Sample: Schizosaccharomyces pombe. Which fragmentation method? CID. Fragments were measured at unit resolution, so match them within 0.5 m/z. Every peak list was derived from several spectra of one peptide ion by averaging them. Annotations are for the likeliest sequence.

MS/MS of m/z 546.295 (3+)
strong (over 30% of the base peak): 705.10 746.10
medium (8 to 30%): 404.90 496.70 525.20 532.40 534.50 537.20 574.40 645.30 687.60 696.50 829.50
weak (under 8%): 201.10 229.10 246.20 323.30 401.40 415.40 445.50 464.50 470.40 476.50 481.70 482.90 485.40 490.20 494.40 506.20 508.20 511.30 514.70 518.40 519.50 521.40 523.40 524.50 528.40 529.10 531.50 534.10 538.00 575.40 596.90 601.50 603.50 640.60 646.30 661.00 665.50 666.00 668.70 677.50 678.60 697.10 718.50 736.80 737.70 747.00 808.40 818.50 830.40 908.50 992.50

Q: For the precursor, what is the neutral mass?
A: Subtract 1.00728 from the m/z and multiply the result by 3: 1635.863 Da.

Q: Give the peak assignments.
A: y2 (246.20), y5 (574.40), y6 (645.30), y7 (808.40), y7^2 (404.90), y13^2 (705.10), b8 (829.50), b9 (992.50), b9^2 (496.70), b10^2 (532.40), b11^2 (596.90), b13^2 (696.50), b14^2 (746.10), b13-H2O^2 (687.60), a2 (201.10), y5 iso1 (575.40), y6 iso1 (646.30), b8 iso1 (830.40)

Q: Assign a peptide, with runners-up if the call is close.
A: {"DIPHPVGLYAEQAVK": "99%"}